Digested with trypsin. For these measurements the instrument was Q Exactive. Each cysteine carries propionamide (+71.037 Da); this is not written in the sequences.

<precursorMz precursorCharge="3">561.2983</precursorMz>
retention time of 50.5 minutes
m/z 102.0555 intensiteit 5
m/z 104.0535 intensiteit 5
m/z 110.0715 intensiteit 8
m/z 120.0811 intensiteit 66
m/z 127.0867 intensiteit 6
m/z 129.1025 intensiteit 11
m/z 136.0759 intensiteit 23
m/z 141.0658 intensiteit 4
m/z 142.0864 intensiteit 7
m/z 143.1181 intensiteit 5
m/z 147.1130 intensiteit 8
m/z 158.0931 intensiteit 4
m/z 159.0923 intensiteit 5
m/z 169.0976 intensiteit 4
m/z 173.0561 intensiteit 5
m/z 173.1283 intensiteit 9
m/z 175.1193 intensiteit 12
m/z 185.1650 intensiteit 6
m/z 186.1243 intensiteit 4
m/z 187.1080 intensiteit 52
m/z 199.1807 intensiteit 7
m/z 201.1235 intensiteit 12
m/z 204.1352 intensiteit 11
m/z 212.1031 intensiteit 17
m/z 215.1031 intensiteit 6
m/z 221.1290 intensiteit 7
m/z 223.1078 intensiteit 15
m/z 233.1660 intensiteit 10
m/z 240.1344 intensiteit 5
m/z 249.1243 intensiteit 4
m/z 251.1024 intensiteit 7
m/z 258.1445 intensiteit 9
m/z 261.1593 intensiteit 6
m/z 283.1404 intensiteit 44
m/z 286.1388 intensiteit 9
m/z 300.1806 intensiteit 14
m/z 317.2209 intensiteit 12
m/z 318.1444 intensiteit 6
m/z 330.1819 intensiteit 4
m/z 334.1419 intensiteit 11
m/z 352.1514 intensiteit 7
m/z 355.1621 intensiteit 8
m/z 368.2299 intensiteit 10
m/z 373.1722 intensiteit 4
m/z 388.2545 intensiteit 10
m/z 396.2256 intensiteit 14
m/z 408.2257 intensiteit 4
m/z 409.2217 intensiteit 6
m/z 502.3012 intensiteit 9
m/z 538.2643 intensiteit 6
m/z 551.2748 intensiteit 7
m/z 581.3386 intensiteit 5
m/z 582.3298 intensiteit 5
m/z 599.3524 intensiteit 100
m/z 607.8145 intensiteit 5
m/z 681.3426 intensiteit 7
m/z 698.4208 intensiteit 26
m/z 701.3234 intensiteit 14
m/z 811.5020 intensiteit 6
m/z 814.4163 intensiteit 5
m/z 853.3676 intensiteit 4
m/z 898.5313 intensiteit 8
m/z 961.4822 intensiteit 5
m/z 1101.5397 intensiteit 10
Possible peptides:
1) DGISYTFSIVPNALGK, 99%
Theoretical neutral mass: 1680.8723 Da
Precursor mass error: +0.5 ppm
Intensity explained: 74%
Cleavages seen: 12 of 15
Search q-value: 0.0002
Neutral mass: 1680.873 Da
Ions assigned: 599.3524 y(6) | 120.0811 immonium F | 187.1080 y(2)-NH3 | 283.1404 int PNA | 698.4208 y(7) | 136.0759 immonium Y | 212.1031 int PN | 223.1078 int SY-CO | 396.2256 int PNAL | 300.1806 y(6)(2+) | 201.1235 int IS | 317.2209 y(3) | 204.1352 y(2) | 334.1419 int SYT-H2O | 129.1025 y(1)-H2O | 388.2545 y(4) | 173.1283 int IS-CO | 286.1388 b(3) | 502.3012 y(5) | 258.1445 a(3) | 898.5313 y(9) | 355.1621 b(4)-H2O | 147.1130 y(1) | 251.1024 int SY | 352.1514 int SYT | 221.1290 int TF-CO | 811.5020 y(8) | 173.0561 b(2) | 582.3298 y(6)-NH3 | 249.1243 int TF | 186.1243 y(2)-H2O | 373.1722 b(4) | 853.3676 b(8)-H2O